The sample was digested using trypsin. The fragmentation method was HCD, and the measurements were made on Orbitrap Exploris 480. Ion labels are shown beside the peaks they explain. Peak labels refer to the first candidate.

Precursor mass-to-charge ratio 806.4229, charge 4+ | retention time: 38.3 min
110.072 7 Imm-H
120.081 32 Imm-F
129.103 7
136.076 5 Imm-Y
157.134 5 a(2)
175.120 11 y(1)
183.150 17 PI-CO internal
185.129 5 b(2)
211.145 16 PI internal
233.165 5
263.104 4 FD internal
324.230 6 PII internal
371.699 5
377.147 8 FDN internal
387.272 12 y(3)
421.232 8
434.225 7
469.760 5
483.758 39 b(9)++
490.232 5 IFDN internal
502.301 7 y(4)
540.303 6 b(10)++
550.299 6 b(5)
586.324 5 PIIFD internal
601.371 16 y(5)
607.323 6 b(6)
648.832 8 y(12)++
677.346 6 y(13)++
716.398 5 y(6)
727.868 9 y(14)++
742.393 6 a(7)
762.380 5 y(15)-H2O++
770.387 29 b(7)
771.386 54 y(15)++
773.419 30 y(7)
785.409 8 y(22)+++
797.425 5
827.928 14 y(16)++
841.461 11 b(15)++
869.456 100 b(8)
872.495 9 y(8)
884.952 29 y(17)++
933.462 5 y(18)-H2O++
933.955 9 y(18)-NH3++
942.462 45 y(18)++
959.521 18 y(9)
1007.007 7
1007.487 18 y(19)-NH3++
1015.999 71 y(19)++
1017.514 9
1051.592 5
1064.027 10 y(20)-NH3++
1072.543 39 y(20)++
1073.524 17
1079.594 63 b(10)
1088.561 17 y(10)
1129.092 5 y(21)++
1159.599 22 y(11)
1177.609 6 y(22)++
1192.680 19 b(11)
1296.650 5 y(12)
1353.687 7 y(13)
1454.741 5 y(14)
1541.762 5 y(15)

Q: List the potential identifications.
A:
1) ALVEHGYVPIIFDNLSTGHAESVGDVDLVR (99%)